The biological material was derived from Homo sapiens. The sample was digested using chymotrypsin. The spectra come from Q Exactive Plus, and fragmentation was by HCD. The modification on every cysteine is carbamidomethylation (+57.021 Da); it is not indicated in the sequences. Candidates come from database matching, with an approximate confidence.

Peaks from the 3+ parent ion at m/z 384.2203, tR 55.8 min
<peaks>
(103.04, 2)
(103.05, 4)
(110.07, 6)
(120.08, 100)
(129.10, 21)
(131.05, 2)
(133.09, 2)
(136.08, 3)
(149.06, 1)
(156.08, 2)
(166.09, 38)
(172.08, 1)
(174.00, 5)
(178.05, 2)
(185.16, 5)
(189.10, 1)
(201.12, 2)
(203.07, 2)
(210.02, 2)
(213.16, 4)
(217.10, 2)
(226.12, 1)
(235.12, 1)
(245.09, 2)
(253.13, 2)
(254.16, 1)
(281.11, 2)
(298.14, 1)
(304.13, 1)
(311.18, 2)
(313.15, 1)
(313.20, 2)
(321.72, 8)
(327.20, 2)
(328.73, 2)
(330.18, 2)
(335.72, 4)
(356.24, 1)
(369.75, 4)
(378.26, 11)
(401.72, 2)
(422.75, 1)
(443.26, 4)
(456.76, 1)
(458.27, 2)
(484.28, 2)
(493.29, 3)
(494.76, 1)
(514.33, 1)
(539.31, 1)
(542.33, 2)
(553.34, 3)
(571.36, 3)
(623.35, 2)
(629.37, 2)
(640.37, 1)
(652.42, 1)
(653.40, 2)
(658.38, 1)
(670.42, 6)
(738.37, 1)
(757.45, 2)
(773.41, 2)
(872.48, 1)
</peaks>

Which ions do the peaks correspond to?
m/z 166.09: y1
m/z 281.11: y2
m/z 330.18: b3
m/z 458.27: b4
m/z 571.36: b5
m/z 670.42: b6
m/z 335.72: b6++
m/z 493.29: b9++
m/z 226.12: b2-NH3
m/z 313.15: b3-NH3
m/z 553.34: b5-H2O
m/z 652.42: b6-H2O
m/z 653.40: b6-NH3
m/z 327.20: b6-NH3++
m/z 484.28: b9-H2O++
m/z 185.16: internal IV-CO
m/z 201.12: internal IS
m/z 203.07: internal SD
m/z 213.16: internal IV
m/z 443.26: internal NSKI
m/z 120.08: F immonium

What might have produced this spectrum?
1) KNSKIVISDF, 99%

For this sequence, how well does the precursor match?
With a calculated m/z of 384.2204, the error comes to -0.3 ppm.

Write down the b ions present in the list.
b3, b4, b5, b6 and b9.

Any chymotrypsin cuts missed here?
There are none.

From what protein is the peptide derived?
CaM kinase-like vesicle-associated protein (CAMKV, Q8NCB2), residues 158 to 167.